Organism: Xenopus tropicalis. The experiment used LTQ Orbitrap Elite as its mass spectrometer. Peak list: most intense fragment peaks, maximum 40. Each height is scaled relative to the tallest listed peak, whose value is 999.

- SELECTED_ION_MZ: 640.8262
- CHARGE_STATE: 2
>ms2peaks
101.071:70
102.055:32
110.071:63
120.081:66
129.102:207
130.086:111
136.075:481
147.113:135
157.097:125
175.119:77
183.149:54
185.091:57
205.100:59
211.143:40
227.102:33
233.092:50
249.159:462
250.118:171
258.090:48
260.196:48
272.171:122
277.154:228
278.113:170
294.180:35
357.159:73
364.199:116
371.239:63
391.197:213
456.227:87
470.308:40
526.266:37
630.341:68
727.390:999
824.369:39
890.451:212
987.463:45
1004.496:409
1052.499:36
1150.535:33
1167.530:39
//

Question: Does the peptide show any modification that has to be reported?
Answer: Yes: carbamidomethylation on C6.

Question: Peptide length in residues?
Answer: Residues: 10.

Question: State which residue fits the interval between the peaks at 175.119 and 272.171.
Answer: The separation is 97.052, consistent with proline (P) at residue mass 97.053.

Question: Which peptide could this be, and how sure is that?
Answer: LYNYPC[+57.0215]VVPR
Certainty: very high, 99%

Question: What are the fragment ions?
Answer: 136.075 = imm(Y); 175.119 = y1; 249.159 = a2; 250.118 = internal-YN-28; 258.090 = internal-PC[+57.0215]; 272.171 = y2; 277.154 = b2; 278.113 = internal-YN; 357.159 = internal-PC[+57.0215]V; 364.199 = y6^2; 371.239 = y3; 391.197 = b3; 456.227 = internal-PC[+57.0215]VV; 470.308 = y4; 630.341 = y5; 727.390 = y6; 890.451 = y7; 987.463 = y8-17; 1004.496 = y8; 1150.535 = y9-17

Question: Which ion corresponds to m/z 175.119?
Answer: The signal at m/z 175.119 corresponds to y1, namely the last residue (R), charge 1+.

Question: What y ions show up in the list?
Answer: y1, y2, y3, y4, y5, y6, y7 and y8.

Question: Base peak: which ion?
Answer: For m/z 727.390, the assignment is y6: the last 6 residues (PCVVPR), charge 1+.

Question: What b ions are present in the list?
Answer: b2 and b3.